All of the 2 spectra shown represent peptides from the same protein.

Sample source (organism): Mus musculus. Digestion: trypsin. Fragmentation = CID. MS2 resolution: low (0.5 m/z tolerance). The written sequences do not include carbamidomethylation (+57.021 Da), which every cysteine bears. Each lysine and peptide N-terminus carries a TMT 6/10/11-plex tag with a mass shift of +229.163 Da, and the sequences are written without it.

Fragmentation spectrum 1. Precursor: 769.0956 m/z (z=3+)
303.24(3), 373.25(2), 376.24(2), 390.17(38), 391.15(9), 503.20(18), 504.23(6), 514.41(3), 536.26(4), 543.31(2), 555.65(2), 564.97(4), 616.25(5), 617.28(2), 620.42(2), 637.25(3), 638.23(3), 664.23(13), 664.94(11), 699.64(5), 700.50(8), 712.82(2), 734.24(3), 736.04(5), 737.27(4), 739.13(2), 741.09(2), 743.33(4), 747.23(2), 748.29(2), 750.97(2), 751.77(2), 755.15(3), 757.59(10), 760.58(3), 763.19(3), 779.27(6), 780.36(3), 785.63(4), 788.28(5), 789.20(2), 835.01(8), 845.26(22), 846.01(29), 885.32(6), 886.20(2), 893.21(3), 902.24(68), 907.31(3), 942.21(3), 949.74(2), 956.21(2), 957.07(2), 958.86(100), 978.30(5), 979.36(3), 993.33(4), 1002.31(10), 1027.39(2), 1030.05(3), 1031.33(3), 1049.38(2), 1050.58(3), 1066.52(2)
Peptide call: VTITGSPAATQAAQYLISQR, 99%
Marked peaks: 390.17 = y3 | 391.15 = y3 13C | 503.20 = y4 | 504.23 = y4 13C | 543.31 = b3 | 616.25 = y5 | 617.28 = y5 13C | 664.23 = b12^2 | 779.27 = y6 | 780.36 = y6 13C | 788.28 = b6 | 789.20 = b6 13C | 845.26 = b15^2 | 885.32 = b7 | 886.20 = b7 13C | 902.24 = b16^2 | 907.31 = y7 | 958.86 = b17^2 | 978.30 = y8 | 979.36 = y8 13C | 1002.31 = b18^2 | 1049.38 = y9

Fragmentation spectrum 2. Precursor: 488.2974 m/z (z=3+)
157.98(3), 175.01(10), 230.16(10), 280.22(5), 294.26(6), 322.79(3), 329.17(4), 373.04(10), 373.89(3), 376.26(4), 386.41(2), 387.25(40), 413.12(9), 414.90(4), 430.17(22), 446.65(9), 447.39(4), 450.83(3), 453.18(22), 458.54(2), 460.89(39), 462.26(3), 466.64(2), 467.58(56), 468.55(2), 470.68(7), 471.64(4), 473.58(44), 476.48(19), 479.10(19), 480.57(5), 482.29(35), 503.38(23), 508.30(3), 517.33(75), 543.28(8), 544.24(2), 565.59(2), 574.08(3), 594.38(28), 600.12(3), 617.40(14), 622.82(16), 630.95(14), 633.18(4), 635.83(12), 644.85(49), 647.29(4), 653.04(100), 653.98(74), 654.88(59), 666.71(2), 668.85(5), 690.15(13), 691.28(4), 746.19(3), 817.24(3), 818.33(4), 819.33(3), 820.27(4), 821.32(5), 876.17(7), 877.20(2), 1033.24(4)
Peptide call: KGEFLPGTR, 99%
Marked peaks: 175.01 = y1 | 294.26 = b1^2 | 322.79 = b2^2 | 387.25 = b3^2 | 413.12 = y4-17 | 430.17 = y4 | 460.89 = b4^2 | 482.29 = precursor-18^3 | 517.33 = b5^2 | 543.28 = y5 | 544.24 = y5 13C | 594.38 = b7^2 | 635.83 = b8-18^2 | 644.85 = b8^2 | 690.15 = y6 | 691.28 = y6 13C

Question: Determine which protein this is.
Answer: RNA-binding protein Nova-2 (Nova2, A0A1W2P872).

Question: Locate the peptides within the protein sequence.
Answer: KGEFLPGTR (445-453), VTITGSPAATQAAQYLISQR (457-476).

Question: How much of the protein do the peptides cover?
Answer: 29 of 492 residues covered (6%).